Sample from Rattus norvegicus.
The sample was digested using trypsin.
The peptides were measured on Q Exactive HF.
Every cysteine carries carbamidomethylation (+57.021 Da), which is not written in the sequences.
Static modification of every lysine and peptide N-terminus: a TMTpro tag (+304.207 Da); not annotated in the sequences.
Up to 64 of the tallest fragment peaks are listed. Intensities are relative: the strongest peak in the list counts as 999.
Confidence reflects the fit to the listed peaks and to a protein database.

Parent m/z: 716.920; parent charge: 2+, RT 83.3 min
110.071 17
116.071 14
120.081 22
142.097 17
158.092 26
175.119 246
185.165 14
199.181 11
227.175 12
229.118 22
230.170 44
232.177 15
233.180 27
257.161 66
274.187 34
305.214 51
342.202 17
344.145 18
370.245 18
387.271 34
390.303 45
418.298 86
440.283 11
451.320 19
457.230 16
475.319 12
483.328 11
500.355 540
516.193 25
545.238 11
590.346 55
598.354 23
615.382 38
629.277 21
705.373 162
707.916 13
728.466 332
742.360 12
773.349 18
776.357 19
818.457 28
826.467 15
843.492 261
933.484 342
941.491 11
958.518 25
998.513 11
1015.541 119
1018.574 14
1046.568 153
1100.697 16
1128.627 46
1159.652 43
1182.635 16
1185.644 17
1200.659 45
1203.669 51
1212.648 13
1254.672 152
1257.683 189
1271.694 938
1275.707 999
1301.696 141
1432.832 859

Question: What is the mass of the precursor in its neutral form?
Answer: It is 1431.825 Da, since (m/z − 1.00728) × 2 gives that value.

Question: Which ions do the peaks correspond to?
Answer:
- y1 +R, 175.119
- y2 +V, 274.187
- y3 +I, 387.271
- y4 +L, 500.355
- y5 +D, 615.382
- y6 +I, 728.466
- y7 +D, 843.492
- y8 +D, 958.518
- y9 +G, 1015.541
- b1 +L, 418.298
- b2 +G, 475.319
- b3 +D, 590.346
- b4 +D, 705.373
- b5 +I, 818.457
- b6 +D, 933.484
- b7 +L, 1046.568
- b8 +I, 1159.652
- y1-NH3, 158.092
- y2-NH3, 257.161
- y3-NH3, 370.245
- y4-NH3, 483.328
- y5-NH3, 598.354
- y7-NH3, 826.467
- y8-NH3, 941.491
- y9-NH3, 998.513
- a1, 390.303
- a7, 1018.574
- parent-H2O++, 707.916
- parent, 1432.832
- internal LI-CO, 199.181
- internal LI, 227.175
- internal DI, 229.118
- internal IDL, 342.202
- internal DDI, 344.145
- internal DIDL, 457.230
- cleaved tag, 305.214

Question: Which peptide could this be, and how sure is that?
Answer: LGDDIDLIVR
Conf.: very strong, 99%

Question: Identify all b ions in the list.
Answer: b1, b2, b3, b4, b5, b6, b7 and b8.

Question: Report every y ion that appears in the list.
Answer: y1, y2, y3, y4, y5, y6, y7, y8 and y9.

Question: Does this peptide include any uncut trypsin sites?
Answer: Missed cleavages: none.

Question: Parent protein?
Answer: Eukaryotic translation initiation factor 3 subunit D (Eif3d, Q6AYK8), residues 365 to 374; the same sequence is also encoded elsewhere (other genes: 1).